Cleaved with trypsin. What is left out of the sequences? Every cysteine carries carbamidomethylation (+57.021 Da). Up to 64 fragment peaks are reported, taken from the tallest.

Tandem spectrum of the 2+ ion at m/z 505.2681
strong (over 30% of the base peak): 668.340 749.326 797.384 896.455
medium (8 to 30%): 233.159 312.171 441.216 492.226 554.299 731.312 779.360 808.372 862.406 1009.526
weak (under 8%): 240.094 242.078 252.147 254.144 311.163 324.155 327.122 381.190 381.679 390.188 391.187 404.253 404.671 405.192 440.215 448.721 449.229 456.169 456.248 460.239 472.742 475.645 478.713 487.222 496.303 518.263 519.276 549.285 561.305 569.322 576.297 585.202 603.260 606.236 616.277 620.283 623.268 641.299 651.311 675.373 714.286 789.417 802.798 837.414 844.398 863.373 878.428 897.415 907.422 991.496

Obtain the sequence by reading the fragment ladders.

The precursor at m/z 505.2681, charge 2+, has a neutral mass of 1008.522 Da.

y ions: C-terminus first, starting mass water plus a proton (19.018):
y2 312.171: +293.153 = a gap that fits H + R (order open)
y3 441.216: +129.045 = E
y4 554.299: +113.083 = L/I
y5 668.340: +114.041 = N
y6 797.384: +129.044 = E
y7 896.455: +99.071 = V
Intact peptide (MH+) less the final y ion: 113.07 = L/I

The steps fix LVENLE[gap 293.153], where a mass stands for residues that they leave open. L stands for leucine or isoleucine, which have the same mass.

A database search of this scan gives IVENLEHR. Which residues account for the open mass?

Gap 293.153 -> HR (293.160)
The whole peptide comes to 1008.535 Da, against 1008.522 measured.

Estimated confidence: very strong
Peak identities:
| m/z | ion |
|---|---|
| 312.171 | y2 |
| 390.188 | y6-H2O^2 |
| 440.215 | y7-NH3^2 |
| 441.216 | y3 |
| 554.299 | y4 |
| 569.322 | b5 |
| 651.311 | y5-NH3 |
| 668.340 | y5 |
| 797.384 | y6 |
| 878.428 | y7-H2O |
| 896.455 | y7 |
| 1009.526 | p |